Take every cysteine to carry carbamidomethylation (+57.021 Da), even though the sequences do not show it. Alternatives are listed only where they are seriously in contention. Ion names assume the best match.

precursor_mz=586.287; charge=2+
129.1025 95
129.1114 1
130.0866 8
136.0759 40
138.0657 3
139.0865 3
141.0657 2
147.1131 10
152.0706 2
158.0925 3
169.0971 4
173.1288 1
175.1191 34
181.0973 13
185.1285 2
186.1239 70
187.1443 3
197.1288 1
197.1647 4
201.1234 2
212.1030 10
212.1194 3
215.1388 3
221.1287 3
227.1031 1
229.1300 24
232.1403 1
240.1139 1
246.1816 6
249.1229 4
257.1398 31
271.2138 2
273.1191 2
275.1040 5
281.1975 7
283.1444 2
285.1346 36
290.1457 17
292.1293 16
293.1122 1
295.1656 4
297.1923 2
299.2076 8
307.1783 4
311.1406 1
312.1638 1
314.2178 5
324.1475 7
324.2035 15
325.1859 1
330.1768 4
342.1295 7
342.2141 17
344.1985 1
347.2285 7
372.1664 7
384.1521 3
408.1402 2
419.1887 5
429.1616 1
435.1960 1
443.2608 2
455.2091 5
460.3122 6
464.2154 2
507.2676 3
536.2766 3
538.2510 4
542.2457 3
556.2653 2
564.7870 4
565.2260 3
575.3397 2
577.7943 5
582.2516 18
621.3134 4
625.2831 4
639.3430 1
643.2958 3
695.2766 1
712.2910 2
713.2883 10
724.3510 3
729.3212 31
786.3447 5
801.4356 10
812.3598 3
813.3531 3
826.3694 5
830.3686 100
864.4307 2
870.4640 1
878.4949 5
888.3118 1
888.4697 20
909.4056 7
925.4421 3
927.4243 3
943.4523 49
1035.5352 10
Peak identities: 175.12 y1 +R, 290.15 y2 +D, 419.19 y3 +E, 582.25 y4 +Y, 729.32 y5 +F, 830.37 y6 +T, 943.45 y7 +I, 536.28 y8(2+) +K, 229.13 b2 +(carb)-GK, 342.21 b3 +I, 443.26 b4 +T, 158.09 y1-NH3, 273.12 y2-NH3, 565.23 y4-NH3, 712.29 y5-NH3, 812.36 y6-H2O, 925.44 y7-H2O, 212.10 b2-NH3, 324.20 b3-H2O, 325.19 b3-NH3, 864.43 b7-H2O, 314.22 a3, 187.14 internal-IT-CO, 197.13 internal-IT-H2O, 215.14 internal-IT, 221.13 internal-TF-CO, 249.12 internal-TF, 275.10 internal-YE-H2O, 283.14 internal-FY-CO, 293.11 internal-YE, 311.14 internal-FY, 408.14 internal-YED, 136.08 immonium Y
Candidate peptides:
#1 (carb)-GKITFYEDR, 70%
#2 GK(carb)ITFYEDR, 15%
The fragments leave the site open.

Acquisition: Sampled organism(s): Homo sapiens. Experimental condition: material: lens fiber cells; extract: urea-insoluble fraction; lens region: outer nucleus. Proteolysis was carried out with trypsin. The spectra come from Q Exactive, and fragmentation was by HCD.